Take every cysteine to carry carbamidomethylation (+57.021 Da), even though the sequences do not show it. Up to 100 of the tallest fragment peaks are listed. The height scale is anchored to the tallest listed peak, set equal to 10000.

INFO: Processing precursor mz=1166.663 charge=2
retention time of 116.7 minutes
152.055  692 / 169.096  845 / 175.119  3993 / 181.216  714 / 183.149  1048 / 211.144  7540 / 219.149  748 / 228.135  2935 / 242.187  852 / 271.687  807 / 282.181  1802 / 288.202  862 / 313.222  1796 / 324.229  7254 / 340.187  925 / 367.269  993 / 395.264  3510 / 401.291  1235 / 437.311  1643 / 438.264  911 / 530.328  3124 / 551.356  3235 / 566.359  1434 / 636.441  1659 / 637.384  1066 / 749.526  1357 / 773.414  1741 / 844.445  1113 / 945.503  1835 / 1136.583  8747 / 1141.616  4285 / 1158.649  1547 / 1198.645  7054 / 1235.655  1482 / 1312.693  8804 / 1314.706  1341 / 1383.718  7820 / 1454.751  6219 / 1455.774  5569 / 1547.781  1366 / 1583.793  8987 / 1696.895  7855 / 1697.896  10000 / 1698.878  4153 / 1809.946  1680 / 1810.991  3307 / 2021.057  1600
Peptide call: IKAPLIIEAANGPVTAGADEILR
Conf.: 0.99
Modifications: none
Calculated monoisotopic mass: 2331.3162 Da
Matched intensity: 71%
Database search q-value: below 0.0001
Protein match: Glutamate dehydrogenase (SPO1743, Q5LSM4)
Protein positions: 322-344
Peak annotations: 169.10 int AP | 175.12 y(1)+ | 183.15 int PL-CO | 211.14 int PL | 242.19 b(2)+ | 282.18 int APL | 288.20 y(2)+ | 313.22 b(3)+ | 324.23 int PLI | 395.26 int APLI | 401.29 y(3)+ | 437.31 int PLII | 530.33 y(4)+ | 636.44 b(6)+ | 749.53 b(7)+ | 773.41 y(7)+ | 844.45 y(8)+ | 945.50 y(9)+ | 1141.62 y(11)+ | 1198.65 y(12)+ | 1312.69 y(13)+ | 1383.72 y(14)+ | 1454.75 y(15)+ | 1583.79 y(16)+ | 1696.90 y(17)+ | 1697.90 y(17)+ iso1 | 1809.95 y(18)+

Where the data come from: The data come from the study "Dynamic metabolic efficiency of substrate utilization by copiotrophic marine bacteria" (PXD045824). Species in the dataset: Alteromonas macleodii and Ruegeria pomeroyi DSS-3. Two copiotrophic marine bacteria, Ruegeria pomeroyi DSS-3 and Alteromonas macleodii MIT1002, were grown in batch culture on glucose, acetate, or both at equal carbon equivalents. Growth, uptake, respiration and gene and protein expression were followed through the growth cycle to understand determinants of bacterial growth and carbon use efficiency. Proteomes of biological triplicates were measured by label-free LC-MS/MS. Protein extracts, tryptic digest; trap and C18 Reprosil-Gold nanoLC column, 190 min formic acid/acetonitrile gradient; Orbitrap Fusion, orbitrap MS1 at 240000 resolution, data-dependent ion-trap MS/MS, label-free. Experimental condition: strain: DSS-3; material: cells; medium: acetate. The protease here was trypsin. The mass spectrometer used for acquisition was Orbitrap Fusion.